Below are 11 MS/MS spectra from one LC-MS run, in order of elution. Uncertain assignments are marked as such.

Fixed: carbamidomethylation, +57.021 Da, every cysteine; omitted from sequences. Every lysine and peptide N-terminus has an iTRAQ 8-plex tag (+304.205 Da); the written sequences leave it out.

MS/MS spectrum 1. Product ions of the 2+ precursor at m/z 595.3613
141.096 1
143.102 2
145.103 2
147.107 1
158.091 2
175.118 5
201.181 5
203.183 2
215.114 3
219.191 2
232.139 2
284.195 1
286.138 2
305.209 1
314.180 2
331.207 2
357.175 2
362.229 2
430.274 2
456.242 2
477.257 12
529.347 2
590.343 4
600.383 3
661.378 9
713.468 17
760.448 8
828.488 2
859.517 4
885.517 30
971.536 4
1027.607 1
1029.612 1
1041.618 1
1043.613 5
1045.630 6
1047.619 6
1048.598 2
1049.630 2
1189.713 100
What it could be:
- GDLAVVVGR, 0.99
Intensity explained: 70%; Bonds covered: 8 of 8
Ions assigned:
141.096 1 unassigned
143.102 2 unassigned
145.103 2 unassigned
147.107 1 unassigned
158.091 2 y1-17
175.118 5 y1
201.181 5 unassigned
203.183 2 unassigned
215.114 3 y2-17
219.191 2 unassigned
232.139 2 y2
284.195 1 internal LAV
286.138 2 unassigned
305.209 1 intact tag
314.180 2 y3-17
331.207 2 y3
357.175 2 unassigned
362.229 2 b1
430.274 2 y4
456.242 2 unassigned
477.257 12 b2
529.347 2 y5
590.343 4 b3
600.383 3 y6
661.378 9 b4
713.468 17 y7
760.448 8 b5
828.488 2 y8
859.517 4 b6
885.517 30 unassigned
971.536 4 unassigned
1027.607 1 unassigned
1029.612 1 unassigned
1041.618 1 unassigned
1043.613 5 unassigned
1045.630 6 unassigned
1047.619 6 unassigned
1048.598 2 unassigned
1049.630 2 unassigned
1189.713 100 prec

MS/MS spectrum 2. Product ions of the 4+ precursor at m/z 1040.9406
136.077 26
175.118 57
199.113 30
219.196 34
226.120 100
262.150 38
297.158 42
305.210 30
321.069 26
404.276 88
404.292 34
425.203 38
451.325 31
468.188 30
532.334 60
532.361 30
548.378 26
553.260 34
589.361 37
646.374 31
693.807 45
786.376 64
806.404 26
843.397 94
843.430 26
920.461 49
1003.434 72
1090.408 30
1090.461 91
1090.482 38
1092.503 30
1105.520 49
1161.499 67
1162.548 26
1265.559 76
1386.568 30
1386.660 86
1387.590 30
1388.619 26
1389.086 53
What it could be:
- VQGGCNNACPVFHSNEYCCTDPQASCGPTYYSR, 0.99
Intensity explained: 62%; Bonds covered: 16 of 32
Ions assigned:
136.077 26 imm(Y)
175.118 57 y1
199.113 30 unassigned
219.196 34 unassigned
226.120 100 internal PQ
262.150 38 y2
297.158 42 unassigned
305.210 30 intact tag
321.069 26 internal CC
404.276 88 b1
404.292 34 unassigned
425.203 38 unassigned
451.325 31 unassigned
468.188 30 unassigned
532.334 60 b2
532.361 30 unassigned
548.378 26 unassigned
553.260 34 unassigned
589.361 37 b3
646.374 31 b4
693.807 45 y12^2
786.376 64 y6
806.404 26 b5
843.397 94 y7
843.430 26 unassigned
920.461 49 b6
1003.434 72 y8
1090.408 30 unassigned
1090.461 91 y9
1090.482 38 unassigned
1092.503 30 unassigned
1105.520 49 b8
1161.499 67 y10
1162.548 26 unassigned
1265.559 76 b9
1386.568 30 unassigned
1386.660 86 unassigned
1387.590 30 unassigned
1388.619 26 unassigned
1389.086 53 unassigned

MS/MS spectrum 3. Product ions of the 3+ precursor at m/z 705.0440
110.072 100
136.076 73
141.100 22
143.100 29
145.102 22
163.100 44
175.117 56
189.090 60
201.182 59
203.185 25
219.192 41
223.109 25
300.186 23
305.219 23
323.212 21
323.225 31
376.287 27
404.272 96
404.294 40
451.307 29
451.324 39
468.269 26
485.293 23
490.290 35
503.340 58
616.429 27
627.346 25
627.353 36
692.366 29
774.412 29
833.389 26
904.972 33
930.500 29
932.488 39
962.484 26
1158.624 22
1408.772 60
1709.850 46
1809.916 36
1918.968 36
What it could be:
- VVLTSSMAAVSYDGRPR, 0.90
Intensity explained: 24%; Bonds covered: 5 of 16
Ions assigned:
110.072 100 unassigned
136.076 73 imm(Y)
141.100 22 unassigned
143.100 29 unassigned
145.102 22 unassigned
163.100 44 unassigned
175.117 56 y1
189.090 60 unassigned
201.182 59 unassigned
203.185 25 unassigned
219.192 41 unassigned
223.109 25 unassigned
300.186 23 unassigned
305.219 23 unassigned
323.212 21 unassigned
323.225 31 unassigned
376.287 27 a1
404.272 96 unassigned
404.294 40 unassigned
451.307 29 unassigned
451.324 39 unassigned
468.269 26 y4-17
485.293 23 y4
490.290 35 unassigned
503.340 58 b2
616.429 27 b3
627.346 25 unassigned
627.353 36 unassigned
692.366 29 unassigned
774.412 29 unassigned
833.389 26 y7-17
904.972 33 unassigned
930.500 29 unassigned
932.488 39 unassigned
962.484 26 unassigned
1158.624 22 unassigned
1408.772 60 unassigned
1709.850 46 y16
1809.916 36 unassigned
1918.968 36 unassigned

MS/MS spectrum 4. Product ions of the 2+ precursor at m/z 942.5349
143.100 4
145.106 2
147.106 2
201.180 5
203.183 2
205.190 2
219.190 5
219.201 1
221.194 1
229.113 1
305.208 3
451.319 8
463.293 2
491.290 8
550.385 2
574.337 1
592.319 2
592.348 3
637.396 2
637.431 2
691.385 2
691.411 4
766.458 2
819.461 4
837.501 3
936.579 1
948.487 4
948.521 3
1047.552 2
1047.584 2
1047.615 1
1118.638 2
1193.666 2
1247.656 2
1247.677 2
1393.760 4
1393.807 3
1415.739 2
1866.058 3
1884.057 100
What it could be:
- WTVQEVAESVK, 0.99
Intensity explained: 26%; Bonds covered: 10 of 10
Ions assigned:
143.100 4 unassigned
145.106 2 unassigned
147.106 2 unassigned
201.180 5 unassigned
203.183 2 unassigned
205.190 2 unassigned
219.190 5 unassigned
219.201 1 unassigned
221.194 1 unassigned
229.113 1 unassigned
305.208 3 unassigned
451.319 8 y1
463.293 2 a1
491.290 8 b1
550.385 2 y2
574.337 1 b2-18
592.319 2 unassigned
592.348 3 b2
637.396 2 unassigned
637.431 2 y3
691.385 2 unassigned
691.411 4 b3
766.458 2 y4
819.461 4 b4
837.501 3 y5
936.579 1 y6
948.487 4 unassigned
948.521 3 b5
1047.552 2 unassigned
1047.584 2 b6
1047.615 1 unassigned
1118.638 2 unassigned
1193.666 2 y8
1247.656 2 b8
1247.677 2 unassigned
1393.760 4 unassigned
1393.807 3 y10
1415.739 2 b10-18
1866.058 3 unassigned
1884.057 100 unassigned

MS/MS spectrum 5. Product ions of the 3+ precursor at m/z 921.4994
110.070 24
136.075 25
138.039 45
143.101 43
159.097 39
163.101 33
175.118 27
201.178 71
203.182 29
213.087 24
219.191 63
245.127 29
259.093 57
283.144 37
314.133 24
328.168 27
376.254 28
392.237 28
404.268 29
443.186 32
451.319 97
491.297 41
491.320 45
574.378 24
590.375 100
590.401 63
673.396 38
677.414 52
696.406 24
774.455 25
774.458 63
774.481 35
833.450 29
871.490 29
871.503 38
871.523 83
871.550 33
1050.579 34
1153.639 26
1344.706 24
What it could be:
- SVVPFSEPFTVDPANPPPEK, 0.90
Intensity explained: 34%; Bonds covered: 9 of 19
Ions assigned:
110.070 24 unassigned
136.075 25 unassigned
138.039 45 unassigned
143.101 43 unassigned
159.097 39 unassigned
163.101 33 unassigned
175.118 27 unassigned
201.178 71 unassigned
203.182 29 unassigned
213.087 24 unassigned
219.191 63 unassigned
245.127 29 unassigned
259.093 57 unassigned
283.144 37 unassigned
314.133 24 internal SEP
328.168 27 unassigned
376.254 28 unassigned
392.237 28 b1
404.268 29 unassigned
443.186 32 unassigned
451.319 97 y1
491.297 41 unassigned
491.320 45 b2
574.378 24 unassigned
590.375 100 b3
590.401 63 unassigned
673.396 38 unassigned
677.414 52 y3
696.406 24 unassigned
774.455 25 unassigned
774.458 63 y4
774.481 35 unassigned
833.450 29 unassigned
871.490 29 unassigned
871.503 38 unassigned
871.523 83 y5
871.550 33 unassigned
1050.579 34 b7
1153.639 26 y8
1344.706 24 unassigned

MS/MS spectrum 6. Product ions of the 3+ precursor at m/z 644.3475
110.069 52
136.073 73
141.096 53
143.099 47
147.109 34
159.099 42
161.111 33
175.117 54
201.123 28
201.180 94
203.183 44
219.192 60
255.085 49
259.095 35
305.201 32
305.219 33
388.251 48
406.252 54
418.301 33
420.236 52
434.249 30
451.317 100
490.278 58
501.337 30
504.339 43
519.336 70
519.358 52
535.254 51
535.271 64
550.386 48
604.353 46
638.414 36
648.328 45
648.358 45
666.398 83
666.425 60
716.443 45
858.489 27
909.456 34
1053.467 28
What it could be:
- TLFVINFDTYHTR, 0.90
Intensity explained: 17%; Bonds covered: 4 of 12
Ions assigned:
110.069 52 imm(H)
136.073 73 unassigned
141.096 53 unassigned
143.099 47 unassigned
147.109 34 unassigned
159.099 42 unassigned
161.111 33 unassigned
175.117 54 y1
201.123 28 unassigned
201.180 94 unassigned
203.183 44 unassigned
219.192 60 unassigned
255.085 49 unassigned
259.095 35 unassigned
305.201 32 unassigned
305.219 33 unassigned
388.251 48 unassigned
406.252 54 unassigned
418.301 33 unassigned
420.236 52 unassigned
434.249 30 unassigned
451.317 100 unassigned
490.278 58 unassigned
501.337 30 b2-18
504.339 43 unassigned
519.336 70 b2
519.358 52 unassigned
535.254 51 unassigned
535.271 64 unassigned
550.386 48 unassigned
604.353 46 unassigned
638.414 36 a3
648.328 45 unassigned
648.358 45 unassigned
666.398 83 unassigned
666.425 60 b3
716.443 45 unassigned
858.489 27 unassigned
909.456 34 unassigned
1053.467 28 y8

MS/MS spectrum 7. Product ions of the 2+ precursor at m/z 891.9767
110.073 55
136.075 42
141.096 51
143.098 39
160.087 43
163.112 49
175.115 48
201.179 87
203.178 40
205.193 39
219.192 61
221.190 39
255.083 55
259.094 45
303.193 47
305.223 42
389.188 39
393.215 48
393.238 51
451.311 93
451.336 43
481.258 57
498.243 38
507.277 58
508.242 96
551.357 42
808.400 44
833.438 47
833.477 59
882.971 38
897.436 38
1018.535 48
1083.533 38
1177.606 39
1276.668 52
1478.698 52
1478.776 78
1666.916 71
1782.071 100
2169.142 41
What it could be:
- SDVSDIVESAISTR, 0.60
Ions assigned:
110.073 55 unassigned
136.075 42 unassigned
141.096 51 unassigned
143.098 39 unassigned
160.087 43 unassigned
163.112 49 unassigned
175.115 48 unassigned
201.179 87 unassigned
203.178 40 unassigned
205.193 39 unassigned
219.192 61 unassigned
221.190 39 unassigned
255.083 55 unassigned
259.094 45 unassigned
303.193 47 unassigned
305.223 42 unassigned
389.188 39 unassigned
393.215 48 unassigned
393.238 51 unassigned
451.311 93 unassigned
451.336 43 unassigned
481.258 57 unassigned
498.243 38 unassigned
507.277 58 b2
508.242 96 unassigned
551.357 42 unassigned
808.400 44 b5
833.438 47 unassigned
833.477 59 unassigned
882.971 38 prec-18^2
897.436 38 unassigned
1018.535 48 unassigned
1083.533 38 unassigned
1177.606 39 y11
1276.668 52 y12
1478.698 52 unassigned
1478.776 78 unassigned
1666.916 71 unassigned
1782.071 100 unassigned
2169.142 41 unassigned

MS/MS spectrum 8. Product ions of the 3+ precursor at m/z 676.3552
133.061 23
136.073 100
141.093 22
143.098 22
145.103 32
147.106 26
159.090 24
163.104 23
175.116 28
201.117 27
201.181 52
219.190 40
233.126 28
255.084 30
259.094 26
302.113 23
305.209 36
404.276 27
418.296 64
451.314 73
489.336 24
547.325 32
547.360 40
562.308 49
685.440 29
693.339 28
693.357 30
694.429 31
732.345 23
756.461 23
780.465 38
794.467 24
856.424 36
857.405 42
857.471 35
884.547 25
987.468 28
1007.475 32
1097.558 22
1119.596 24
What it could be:
- GEAMYMVFDDLK, 0.99
Intensity explained: 25%; Bonds covered: 6 of 11
Ions assigned:
133.061 23 unassigned
136.073 100 imm(Y)
141.093 22 unassigned
143.098 22 unassigned
145.103 32 unassigned
147.106 26 unassigned
159.090 24 unassigned
163.104 23 unassigned
175.116 28 unassigned
201.117 27 unassigned
201.181 52 unassigned
219.190 40 unassigned
233.126 28 unassigned
255.084 30 unassigned
259.094 26 unassigned
302.113 23 unassigned
305.209 36 unassigned
404.276 27 unassigned
418.296 64 unassigned
451.314 73 y1
489.336 24 unassigned
547.325 32 unassigned
547.360 40 unassigned
562.308 49 b3
685.440 29 unassigned
693.339 28 unassigned
693.357 30 b4
694.429 31 unassigned
732.345 23 unassigned
756.461 23 unassigned
780.465 38 unassigned
794.467 24 y4
856.424 36 b5
857.405 42 unassigned
857.471 35 unassigned
884.547 25 unassigned
987.468 28 b6
1007.475 32 unassigned
1097.558 22 unassigned
1119.596 24 unassigned

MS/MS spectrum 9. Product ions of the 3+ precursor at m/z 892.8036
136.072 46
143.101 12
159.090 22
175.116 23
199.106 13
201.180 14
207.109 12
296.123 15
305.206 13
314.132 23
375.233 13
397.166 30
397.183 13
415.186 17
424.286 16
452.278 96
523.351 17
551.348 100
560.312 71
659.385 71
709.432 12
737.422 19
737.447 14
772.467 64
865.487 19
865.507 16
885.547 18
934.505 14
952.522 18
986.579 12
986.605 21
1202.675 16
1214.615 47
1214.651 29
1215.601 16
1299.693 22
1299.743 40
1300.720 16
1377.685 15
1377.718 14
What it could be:
- FVWQSFDYPTDTLLVGQSLR, 0.99
Intensity explained: 73%; Bonds covered: 15 of 19
Ions assigned:
136.072 46 unassigned
143.101 12 unassigned
159.090 22 imm(W)
175.116 23 y1
199.106 13 internal PT
201.180 14 unassigned
207.109 12 unassigned
296.123 15 internal PTD-18
305.206 13 unassigned
314.132 23 internal PTD
375.233 13 y3
397.166 30 unassigned
397.183 13 unassigned
415.186 17 unassigned
424.286 16 a1
452.278 96 b1
523.351 17 a2
551.348 100 b2
560.312 71 y5
659.385 71 y6
709.432 12 a3
737.422 19 b3
737.447 14 unassigned
772.467 64 y7
865.487 19 b4
865.507 16 unassigned
885.547 18 y8
934.505 14 b5-18
952.522 18 b5
986.579 12 unassigned
986.605 21 y9
1202.675 16 y11
1214.615 47 b7
1214.651 29 unassigned
1215.601 16 unassigned
1299.693 22 unassigned
1299.743 40 y12
1300.720 16 unassigned
1377.685 15 b8
1377.718 14 unassigned

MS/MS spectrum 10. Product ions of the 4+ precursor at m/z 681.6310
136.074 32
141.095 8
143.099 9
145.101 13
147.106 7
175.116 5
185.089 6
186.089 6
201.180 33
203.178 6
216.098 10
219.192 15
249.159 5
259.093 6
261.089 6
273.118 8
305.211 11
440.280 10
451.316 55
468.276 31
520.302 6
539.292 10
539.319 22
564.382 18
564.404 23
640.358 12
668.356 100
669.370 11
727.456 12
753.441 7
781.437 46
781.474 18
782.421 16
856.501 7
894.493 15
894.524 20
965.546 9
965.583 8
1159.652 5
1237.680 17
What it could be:
- YAEILASQGLLTTAMEYLK, 0.99
Intensity explained: 68%; Bonds covered: 12 of 18
Ions assigned:
136.074 32 imm(Y)
141.095 8 unassigned
143.099 9 unassigned
145.101 13 unassigned
147.106 7 unassigned
175.116 5 unassigned
185.089 6 unassigned
186.089 6 internal QG
201.180 33 unassigned
203.178 6 unassigned
216.098 10 internal SQ
219.192 15 unassigned
249.159 5 unassigned
259.093 6 unassigned
261.089 6 internal ME
273.118 8 internal SQG
305.211 11 intact tag
440.280 10 a1
451.316 55 y1
468.276 31 b1
520.302 6 unassigned
539.292 10 unassigned
539.319 22 b2
564.382 18 unassigned
564.404 23 y2
640.358 12 a3
668.356 100 b3
669.370 11 unassigned
727.456 12 y3
753.441 7 a4
781.437 46 b4
781.474 18 unassigned
782.421 16 unassigned
856.501 7 y4
894.493 15 unassigned
894.524 20 b5
965.546 9 b6
965.583 8 unassigned
1159.652 5 y7
1237.680 17 b9

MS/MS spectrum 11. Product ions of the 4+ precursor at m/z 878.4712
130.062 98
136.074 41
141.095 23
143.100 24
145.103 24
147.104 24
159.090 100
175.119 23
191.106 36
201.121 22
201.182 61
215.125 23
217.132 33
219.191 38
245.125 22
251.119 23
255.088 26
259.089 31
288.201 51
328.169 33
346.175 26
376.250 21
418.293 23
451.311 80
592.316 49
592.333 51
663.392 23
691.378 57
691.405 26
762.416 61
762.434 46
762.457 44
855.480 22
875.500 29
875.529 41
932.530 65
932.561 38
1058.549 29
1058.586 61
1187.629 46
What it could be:
- ATDVALGWSVALGSPFTFATTLEQEYK, 0.90
Intensity explained: 35%; Bonds covered: 7 of 26
Ions assigned:
130.062 98 unassigned
136.074 41 imm(Y)
141.095 23 unassigned
143.100 24 unassigned
145.103 24 unassigned
147.104 24 unassigned
159.090 100 imm(W)
175.119 23 unassigned
191.106 36 unassigned
201.121 22 unassigned
201.182 61 unassigned
215.125 23 unassigned
217.132 33 unassigned
219.191 38 unassigned
245.125 22 unassigned
251.119 23 unassigned
255.088 26 unassigned
259.089 31 unassigned
288.201 51 unassigned
328.169 33 unassigned
346.175 26 internal PFT
376.250 21 b1
418.293 23 unassigned
451.311 80 y1
592.316 49 b3
592.333 51 unassigned
663.392 23 a4
691.378 57 unassigned
691.405 26 b4
762.416 61 unassigned
762.434 46 b5
762.457 44 unassigned
855.480 22 unassigned
875.500 29 b6
875.529 41 unassigned
932.530 65 b7
932.561 38 unassigned
1058.549 29 unassigned
1058.586 61 unassigned
1187.629 46 b9-18

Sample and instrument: The specimen is from Arachis hypogaea. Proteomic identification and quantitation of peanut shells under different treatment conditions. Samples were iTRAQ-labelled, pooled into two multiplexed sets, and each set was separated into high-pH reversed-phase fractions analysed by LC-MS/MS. Conditions of this sample: run type: fraction series; material: shell; extract: high-pH reversed-phase peptide fraction; itraq channels: mixed treatment conditions. Proteolysis was carried out with trypsin. Mass spectrometer used: TripleTOF 5600.